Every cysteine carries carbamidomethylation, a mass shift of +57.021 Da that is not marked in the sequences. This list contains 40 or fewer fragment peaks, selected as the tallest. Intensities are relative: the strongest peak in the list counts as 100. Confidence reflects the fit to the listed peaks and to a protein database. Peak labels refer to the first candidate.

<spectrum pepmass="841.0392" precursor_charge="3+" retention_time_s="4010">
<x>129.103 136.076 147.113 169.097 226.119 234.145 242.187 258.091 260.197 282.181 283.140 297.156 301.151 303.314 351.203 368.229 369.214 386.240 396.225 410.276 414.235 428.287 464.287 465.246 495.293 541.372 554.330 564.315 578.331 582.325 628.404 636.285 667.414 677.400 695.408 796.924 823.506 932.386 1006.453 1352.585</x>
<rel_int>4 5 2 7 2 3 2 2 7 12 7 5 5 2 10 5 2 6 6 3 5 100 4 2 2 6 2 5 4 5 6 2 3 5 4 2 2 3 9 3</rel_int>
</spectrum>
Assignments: 147.11 y1 +K; 234.15 y2 +S; 636.29 y6; 1006.45 y9 +PCI; 932.39 b8; 1352.59 b12; 129.10 y1-H2O; 136.08 imm(Y)
Shortlist: {"DSSGNWREPPPEYPCIETGDSK": "90%"}
Precursor error: +3.7 ppm | Intensity explained: 11% | Protein match: Protein N-terminal glutamine amidohydrolase (Ntaq1, Q80WB5) | Location: 153-174 | Precursor neutral mass: 2520.096 Da | Residues whose order the peaks leave open: D1-E8, P9-E12, P14-I16, E17-D20

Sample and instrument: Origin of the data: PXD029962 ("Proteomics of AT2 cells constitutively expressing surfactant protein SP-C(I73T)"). The biological material was derived from Mus musculus. The sample: strain: C57BL/6J; material: isolated lung alveolar type 2 cells; genotype: wild type (WT/CreERT). Proteolysis was carried out with trypsin. Mass spectrometer Q Exactive HF, fragmentation HCD.